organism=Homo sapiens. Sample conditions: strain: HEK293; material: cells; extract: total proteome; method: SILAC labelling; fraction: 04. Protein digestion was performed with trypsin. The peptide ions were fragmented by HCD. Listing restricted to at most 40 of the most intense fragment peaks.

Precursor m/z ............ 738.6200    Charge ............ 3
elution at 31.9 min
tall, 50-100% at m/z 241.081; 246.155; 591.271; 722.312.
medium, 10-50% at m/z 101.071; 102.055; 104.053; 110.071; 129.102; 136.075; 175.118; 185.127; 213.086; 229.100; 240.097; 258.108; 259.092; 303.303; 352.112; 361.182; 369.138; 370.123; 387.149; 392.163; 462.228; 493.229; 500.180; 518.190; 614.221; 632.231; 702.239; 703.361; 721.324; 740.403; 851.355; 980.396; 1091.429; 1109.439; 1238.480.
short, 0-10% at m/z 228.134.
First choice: QEEMNSQQEEEEMETDAR with an M+1 precursor
Probability: 0.35
Also possible: QEEMNSQ(+0.98)QEEEEMETDAR (0.30); QEEMNSQQ(+0.98)EEEEMETDAR (0.20)
From protein: Splicing factor 3B subunit 2 (SF3B2, Q13435)
Explained peaks, taking the likeliest candidate: 101.071 [a1], 102.055 [imm E], 104.053 [imm M], 175.118 [y1], 240.097 [b2-H2O], 241.081 [b2-NH3], 246.155 [y2], 258.108 [b2], 259.092 [internal EE], 361.182 [y3], 369.138 [b3-H2O], 370.123 [b3-NH3], 387.149 [b3], 462.228 [y4], 500.180 [b4-H2O], 518.190 [b4], 591.271 [y5], 614.221 [b5-H2O], 632.231 [b5], 702.239 [b6-NH3], 722.312 [y6], 851.355 [y7], 980.396 [y8], 1091.429 [y9-H2O], 1109.439 [y9], 1238.480 [y10]